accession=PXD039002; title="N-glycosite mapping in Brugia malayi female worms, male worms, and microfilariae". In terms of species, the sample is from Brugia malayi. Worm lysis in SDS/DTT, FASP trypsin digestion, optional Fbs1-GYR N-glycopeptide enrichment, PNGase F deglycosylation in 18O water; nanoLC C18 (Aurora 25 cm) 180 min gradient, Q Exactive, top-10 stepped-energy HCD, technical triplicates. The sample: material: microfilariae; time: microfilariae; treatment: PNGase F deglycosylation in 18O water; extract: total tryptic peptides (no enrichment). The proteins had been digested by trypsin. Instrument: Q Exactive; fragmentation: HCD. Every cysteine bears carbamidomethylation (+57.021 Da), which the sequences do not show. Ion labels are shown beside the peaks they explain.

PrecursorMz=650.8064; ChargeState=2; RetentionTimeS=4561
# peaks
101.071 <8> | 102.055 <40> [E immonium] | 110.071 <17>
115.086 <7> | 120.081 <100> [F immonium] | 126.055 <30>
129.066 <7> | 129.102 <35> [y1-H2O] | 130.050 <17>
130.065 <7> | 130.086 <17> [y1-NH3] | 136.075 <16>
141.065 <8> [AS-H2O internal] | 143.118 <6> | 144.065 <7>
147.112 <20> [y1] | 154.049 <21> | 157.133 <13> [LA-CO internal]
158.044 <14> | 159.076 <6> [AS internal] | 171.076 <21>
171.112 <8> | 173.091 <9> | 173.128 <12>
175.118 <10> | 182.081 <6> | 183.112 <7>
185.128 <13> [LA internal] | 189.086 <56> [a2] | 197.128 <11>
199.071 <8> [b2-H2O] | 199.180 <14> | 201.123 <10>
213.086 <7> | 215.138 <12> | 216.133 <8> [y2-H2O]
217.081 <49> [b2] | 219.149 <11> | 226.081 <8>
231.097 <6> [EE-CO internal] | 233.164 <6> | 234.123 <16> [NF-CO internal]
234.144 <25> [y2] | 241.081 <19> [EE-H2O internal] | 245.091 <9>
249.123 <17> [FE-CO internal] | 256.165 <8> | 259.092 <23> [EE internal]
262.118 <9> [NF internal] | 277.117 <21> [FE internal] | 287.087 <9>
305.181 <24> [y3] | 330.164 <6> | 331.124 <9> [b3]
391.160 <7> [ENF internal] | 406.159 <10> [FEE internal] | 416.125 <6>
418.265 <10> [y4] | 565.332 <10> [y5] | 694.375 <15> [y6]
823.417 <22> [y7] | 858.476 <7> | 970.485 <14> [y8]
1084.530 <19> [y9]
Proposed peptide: SENFEEFLASK (confidence 0.99)
Mods: none
Formula: C58H85N13O21
Calculated mass: 1299.5983 Da
Explained intensity: 65%
Bonds covered: 9 of 10
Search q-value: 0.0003
Protein match: Bm3963, isoform a (Bm3963, A0A0I9R2V8)
Stretches of unproven order: S1-E2